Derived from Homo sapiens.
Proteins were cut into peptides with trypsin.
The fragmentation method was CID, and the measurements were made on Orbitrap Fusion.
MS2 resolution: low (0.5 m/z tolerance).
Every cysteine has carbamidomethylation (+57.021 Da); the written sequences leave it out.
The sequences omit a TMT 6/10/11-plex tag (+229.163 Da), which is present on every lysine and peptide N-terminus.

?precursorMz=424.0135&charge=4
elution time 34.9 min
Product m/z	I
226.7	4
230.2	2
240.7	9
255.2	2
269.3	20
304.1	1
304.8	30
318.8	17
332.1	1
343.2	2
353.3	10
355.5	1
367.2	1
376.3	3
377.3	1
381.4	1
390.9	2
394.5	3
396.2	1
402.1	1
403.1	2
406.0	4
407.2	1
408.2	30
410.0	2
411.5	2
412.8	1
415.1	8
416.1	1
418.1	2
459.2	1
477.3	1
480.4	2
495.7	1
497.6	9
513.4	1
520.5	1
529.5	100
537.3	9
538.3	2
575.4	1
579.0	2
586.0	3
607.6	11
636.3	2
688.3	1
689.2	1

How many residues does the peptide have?
Number of residues: 11.

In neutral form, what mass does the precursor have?
The expression (m/z − 1.00728) × 4 evaluates to 1692.025 Da.

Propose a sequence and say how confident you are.
LHGVPRPLAM[+15.9949]K [firm, 99%]

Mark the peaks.
y_7++ = 529.5, b_3++ = 269.3, b_4++ = 318.8, y_9++ = 607.6, y_7+++ = 353.3, b_3+ = 537.3, b_2++ = 240.7, y_1+ = 376.3, b_9++ = 586.0, b_2+ = 480.4, b_4+ = 636.3, b_3+ isotope = 538.3

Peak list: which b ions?
b2, b3, b4 and b9.